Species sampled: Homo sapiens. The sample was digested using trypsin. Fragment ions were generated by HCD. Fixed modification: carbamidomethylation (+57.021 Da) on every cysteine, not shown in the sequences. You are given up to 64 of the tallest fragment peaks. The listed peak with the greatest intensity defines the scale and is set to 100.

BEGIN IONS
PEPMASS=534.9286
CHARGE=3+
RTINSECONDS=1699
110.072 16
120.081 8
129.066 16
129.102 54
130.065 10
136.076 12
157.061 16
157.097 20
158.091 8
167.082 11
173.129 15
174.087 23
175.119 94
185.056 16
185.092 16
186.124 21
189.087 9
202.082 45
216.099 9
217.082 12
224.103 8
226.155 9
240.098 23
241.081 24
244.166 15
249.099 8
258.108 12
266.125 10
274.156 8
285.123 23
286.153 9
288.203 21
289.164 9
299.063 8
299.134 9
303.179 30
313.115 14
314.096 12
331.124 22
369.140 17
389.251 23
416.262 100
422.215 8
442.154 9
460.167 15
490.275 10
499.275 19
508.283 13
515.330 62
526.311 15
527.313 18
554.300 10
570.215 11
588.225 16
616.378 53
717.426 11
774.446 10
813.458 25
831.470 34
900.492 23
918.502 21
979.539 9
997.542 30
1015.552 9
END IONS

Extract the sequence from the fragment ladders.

In neutral form, the 3+ precursor at m/z 534.9286 has a mass of 1601.764 Da.

y ladder, read from the C-terminal end, beginning with water plus a proton (19.018):
y1 175.119: +156.101 = R
y2 303.179: +128.060 = Q
y3 416.262: +113.083 = L/I
y4 515.330: +99.068 = V
y5 616.378: +101.048 = T
y6 717.426: +101.048 = T
y7 774.446: +57.020 = G
y8 831.470: +57.024 = G
y9 918.502: +87.032 = S
y10 1015.552: +97.050 = P
How far from the last y ion to MH+? 587.22 = unidentified residues

From a start of one proton (1.007), the b ions read from the N-terminal end:
b2 202.082: +201.075 = a mass that would fit N + S
b3 331.124: +129.042 = E
b4 460.167: +129.043 = E
b5 588.225: +128.058 = Q

Reading, N- to C-terminus: [gap 201.075]EEQPSGGTTVLQR (unresolved stretches are given as masses). L is written for L/I.

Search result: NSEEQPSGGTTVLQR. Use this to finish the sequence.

NS accounts for the 201.075 gap (calc. 201.075).
Whole peptide: calculated 1601.765 Da, measured 1601.764.

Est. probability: 0.99
Fragment matches:
157.097 → int PS-CO
158.091 → y1-NH3
167.082 → int PS-H2O
174.087 → a2
175.119 → y1
185.056 → b2-NH3
185.092 → int PS
189.087 → int SE-CO
202.082 → b2
216.099 → int GGT
217.082 → int SE
240.098 → int EQ-H2O
258.108 → int EQ
286.153 → y2-NH3
299.134 → int PSGG
303.179 → y2
313.115 → b3-H2O
314.096 → b3-NH3
331.124 → b3
416.262 → y3
442.154 → b4-H2O
460.167 → b4
499.275 → y10-H2O++
508.283 → y10++
515.330 → y4
570.215 → b5-H2O
588.225 → b5
616.378 → y5
717.426 → y6
774.446 → y7
813.458 → y8-H2O
831.470 → y8
900.492 → y9-H2O
918.502 → y9
997.542 → y10-H2O
1015.552 → y10